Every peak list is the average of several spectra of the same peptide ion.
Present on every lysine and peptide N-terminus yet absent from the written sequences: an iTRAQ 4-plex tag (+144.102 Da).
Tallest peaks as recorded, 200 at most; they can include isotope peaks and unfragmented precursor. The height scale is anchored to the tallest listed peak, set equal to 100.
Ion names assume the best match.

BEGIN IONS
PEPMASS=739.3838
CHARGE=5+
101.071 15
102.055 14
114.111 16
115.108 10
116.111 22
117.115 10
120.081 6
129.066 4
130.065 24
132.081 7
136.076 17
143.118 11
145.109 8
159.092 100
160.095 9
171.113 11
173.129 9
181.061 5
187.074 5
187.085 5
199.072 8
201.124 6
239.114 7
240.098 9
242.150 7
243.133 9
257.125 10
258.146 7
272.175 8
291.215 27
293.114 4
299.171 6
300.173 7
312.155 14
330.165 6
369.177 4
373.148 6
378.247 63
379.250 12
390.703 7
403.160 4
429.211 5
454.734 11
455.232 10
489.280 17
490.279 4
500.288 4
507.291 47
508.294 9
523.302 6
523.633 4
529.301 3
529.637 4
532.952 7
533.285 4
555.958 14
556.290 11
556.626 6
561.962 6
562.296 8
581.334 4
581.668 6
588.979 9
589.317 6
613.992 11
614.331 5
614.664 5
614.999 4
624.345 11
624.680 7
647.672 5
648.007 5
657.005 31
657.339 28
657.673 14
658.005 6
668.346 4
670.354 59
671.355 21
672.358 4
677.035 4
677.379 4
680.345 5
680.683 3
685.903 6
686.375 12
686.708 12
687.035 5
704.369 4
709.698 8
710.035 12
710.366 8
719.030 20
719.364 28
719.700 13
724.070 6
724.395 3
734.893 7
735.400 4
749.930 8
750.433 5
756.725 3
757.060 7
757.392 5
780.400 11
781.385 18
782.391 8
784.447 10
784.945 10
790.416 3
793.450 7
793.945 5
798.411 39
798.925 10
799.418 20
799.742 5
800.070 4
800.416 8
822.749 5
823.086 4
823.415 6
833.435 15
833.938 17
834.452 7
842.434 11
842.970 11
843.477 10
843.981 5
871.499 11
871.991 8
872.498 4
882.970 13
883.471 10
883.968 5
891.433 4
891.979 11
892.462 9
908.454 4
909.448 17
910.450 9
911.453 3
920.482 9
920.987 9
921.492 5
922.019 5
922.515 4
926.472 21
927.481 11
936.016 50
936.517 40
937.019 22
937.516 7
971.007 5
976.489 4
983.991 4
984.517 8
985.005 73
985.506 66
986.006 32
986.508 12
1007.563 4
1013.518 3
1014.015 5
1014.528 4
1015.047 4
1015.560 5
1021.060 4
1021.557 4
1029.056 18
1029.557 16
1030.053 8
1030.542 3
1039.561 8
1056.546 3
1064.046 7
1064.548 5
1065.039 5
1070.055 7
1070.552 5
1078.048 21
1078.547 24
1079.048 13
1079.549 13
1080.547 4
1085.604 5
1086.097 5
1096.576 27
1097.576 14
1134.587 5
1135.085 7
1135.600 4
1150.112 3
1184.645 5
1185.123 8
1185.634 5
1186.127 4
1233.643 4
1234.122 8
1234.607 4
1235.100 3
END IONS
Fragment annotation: 291.215: y1 +K, 378.247: y2 +S, 507.291: y3 +E, 670.354: y4 +Y, 798.411: y5 +Q, 926.472: y6 +Q, 1039.561: y7 +L, 1096.576: y8 +G, 1234.122: y20^2+, 734.893: b10^2+, 798.925: b11^2+ +Q, 532.952: b11^3+, 842.434: b12^2+ +S, 561.962: b12^3+, 891.979: b13^2+ +V, 920.482: b14^2+ +G, 613.992: b14^3+, 985.005: b15^2+ +E, 657.005: b15^3+, 1078.048: b16^2+ +W, 719.030: b16^3+, 1134.587: b17^2+ +L, 756.725: b17^3+, 799.742: b18^3+ +E, 489.280: y3-H2O, 780.400: y5-H2O, 781.385: y5-NH3, 390.703: y5-H2O^2+, 908.454: y6-H2O, 909.448: y6-NH3, 454.734: y6-H2O^2+, 704.369: y11-H2O^2+, 685.903: b10-H3PO4^2+, 749.930: b11-H3PO4^2+, 790.416: b11-NH3^2+, 793.450: b12-H3PO4^2+, 833.435: b12-H2O^2+, 882.970: b13-H2O^2+, 936.016: b15-H3PO4^2+, 976.489: b15-NH3^2+, 1029.056: b16-H3PO4^2+, 1085.604: b17-H3PO4^2+, 1150.112: b18-H3PO4^2+, 143.118: internal IG-CO, 171.113: internal IG, 173.129: internal IS-CO, 187.074: internal GE, 201.124: internal IS, 242.150: internal LQ, 243.133: internal LE, 257.125: internal QQ, 258.146: internal ISG, 272.175: internal WL-CO, 293.114: internal YE, 299.171: internal GLQ, 300.173: internal WL, 312.155: internal LES-H2O, 330.165: internal LES, 373.148: internal GEW, 429.211: internal EWL, 101.071: imm(Q), 102.055: imm(E), 136.076: imm(Y), 159.092: imm(W), 145.109: tag ion, 114.111: reporter, 115.108: reporter, 116.111: reporter, 117.115: reporter, 160.095: imm(W) M+1, 379.250: y2 M+1, 455.232: y6-H2O^2+ M+1, 490.279: y3-H2O M+1, 508.294: y3 M+1, 533.285: b11^3+ M+1, 562.296: b12^3+ M+1, 614.331: b14^3+ M+1, 614.664: b14^3+ M+2, 614.999: b14^3+ M+3, 657.339: b15^3+ M+1, 657.673: b15^3+ M+2, 658.005: b15^3+ M+3, 671.355: y4 M+1, 672.358: y4 M+2, 719.364: b16^3+ M+1, 719.700: b16^3+ M+2, 735.400: b10^2+ M+1, 750.433: b11-H3PO4^2+ M+1, 757.060: b17^3+ M+1, 757.392: b17^3+ M+2, 782.391: y5-NH3 M+1, 793.945: b12-H3PO4^2+ M+1, 799.418: y5 M+1, 800.070: b18^3+ M+1, 800.416: b18^3+ M+2, 833.938: b12-H2O^2+ M+1, 834.452: b12-H2O^2+ M+2, 883.471: b13-H2O^2+ M+1, 883.968: b13-H2O^2+ M+2, 910.450: y6-NH3 M+1, 911.453: y6-NH3 M+2, 920.987: b14^2+ M+1, 921.492: b14^2+ M+2, 927.481: y6 M+1, 936.517: b15-H3PO4^2+ M+1, 937.019: b15-H3PO4^2+ M+2, 937.516: b15-H3PO4^2+ M+3, 985.506: b15^2+ M+1, 986.006: b15^2+ M+2, 986.508: b15^2+ M+3, 1029.557: b16-H3PO4^2+ M+1, 1030.053: b16-H3PO4^2+ M+2, 1030.542: b16-H3PO4^2+ M+3, 1078.547: b16^2+ M+1, 1079.048: b16^2+ M+2, 1079.549: b16^2+ M+3, 1086.097: b17-H3PO4^2+ M+1, 1097.576: y8 M+1, 1135.085: b17^2+ M+1, 1135.600: b17^2+ M+2, 1234.607: y20^2+ M+1, 1235.100: y20^2+ M+2
Ranking:
1. QKISGSRT[Phospho]LEQSVGEWLESIGLQQYESK	0.40
2. QKIS[Phospho]GSRTLEQSVGEWLESIGLQQYESK	0.35
3. QKISGS[Phospho]RTLEQSVGEWLESIGLQQYESK	0.25
Too few site-determining ions to place the modification firmly.
Source protein: Ankyrin repeat and SAM domain-containing protein 1A (Anks1a, P59672)
Species: Mus musculus

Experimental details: The material is from Mus musculus. The spectra were recorded with HCD fragmentation.